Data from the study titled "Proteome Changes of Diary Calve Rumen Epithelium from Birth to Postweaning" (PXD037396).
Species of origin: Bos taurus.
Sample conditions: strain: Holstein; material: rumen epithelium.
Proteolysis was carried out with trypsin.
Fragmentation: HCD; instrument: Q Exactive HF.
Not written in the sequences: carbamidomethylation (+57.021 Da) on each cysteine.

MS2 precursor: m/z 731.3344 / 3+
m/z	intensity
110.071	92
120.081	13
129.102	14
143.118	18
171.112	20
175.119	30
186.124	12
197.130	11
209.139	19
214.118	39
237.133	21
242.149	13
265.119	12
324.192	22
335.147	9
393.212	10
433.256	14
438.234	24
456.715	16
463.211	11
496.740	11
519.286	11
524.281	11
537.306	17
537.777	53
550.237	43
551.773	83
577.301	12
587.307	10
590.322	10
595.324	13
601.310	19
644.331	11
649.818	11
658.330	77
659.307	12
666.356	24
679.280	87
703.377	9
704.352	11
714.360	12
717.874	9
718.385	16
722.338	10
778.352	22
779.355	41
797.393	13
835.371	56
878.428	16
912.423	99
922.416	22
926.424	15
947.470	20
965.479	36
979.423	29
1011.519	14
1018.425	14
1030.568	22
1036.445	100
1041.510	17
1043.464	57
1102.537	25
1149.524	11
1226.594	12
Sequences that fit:
1) TAIHTAAMDMLGGSGVESQCR: firm, 99%
Modifications: only the fixed ones; Molecular formula: C87H146N28O32S3; Theoretical neutral mass: 2190.9820 Da; Mass error: -0.3 ppm; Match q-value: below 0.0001; From protein: Hydroxysteroid dehydrogenase-like protein 2 (HSDL2, A4FUZ6); Residues: 199-219; Taxon: Bos taurus; Neutral mass: 2190.981 Da; Order not shown by the fragments: T1-T5
Assignments: y1 = 175.119, y2 = 335.147, y3 = 463.211, y4 = 550.237, y5 = 679.280, y6 = 778.352, y7 = 835.371, y8 = 922.416, y9 = 979.423, y10 = 1036.445, y11 = 1149.524, b5 = 524.281, b6 = 595.324, b7 = 666.356, b8 = 797.393, b9 = 912.423, b9(2+) = 456.715, b10 = 1043.464, y10-18 = 1018.425, b6-18 = 577.301, int(LG-28) = 143.118, int(LG) = 171.112, Imm-H = 110.071